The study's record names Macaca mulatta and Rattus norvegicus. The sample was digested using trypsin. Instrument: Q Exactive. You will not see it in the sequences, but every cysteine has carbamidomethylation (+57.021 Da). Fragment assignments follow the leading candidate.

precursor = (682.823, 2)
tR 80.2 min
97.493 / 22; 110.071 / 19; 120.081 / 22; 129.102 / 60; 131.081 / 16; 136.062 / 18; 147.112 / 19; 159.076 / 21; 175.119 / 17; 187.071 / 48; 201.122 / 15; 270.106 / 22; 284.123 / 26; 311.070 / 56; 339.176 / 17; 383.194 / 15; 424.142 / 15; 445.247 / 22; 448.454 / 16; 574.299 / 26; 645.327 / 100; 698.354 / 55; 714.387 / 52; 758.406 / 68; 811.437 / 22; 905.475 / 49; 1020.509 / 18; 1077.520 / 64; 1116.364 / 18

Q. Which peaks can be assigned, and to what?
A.
y1	175.119
y5	445.247
y6	574.299
y7	645.327
y8	758.406
y9	905.475
y10	1020.509
y11	1077.520
b2	159.076
b3-H2O	270.106
a2	131.081
internal GE	187.071
F immonium	120.081

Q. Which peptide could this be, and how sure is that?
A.
  TGEGDFLAEGGGVR (0.99)

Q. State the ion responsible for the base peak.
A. Ion: y7. m/z: 645.327. Corresponds to the last 7 residues (AEGGGVR), charge 1+.

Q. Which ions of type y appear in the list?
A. y1, y5, y6, y7, y8, y9, y10 and y11.

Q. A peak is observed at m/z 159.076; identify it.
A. What appears at m/z 159.076 is b2, namely the first 2 residues (TG), charge 1+.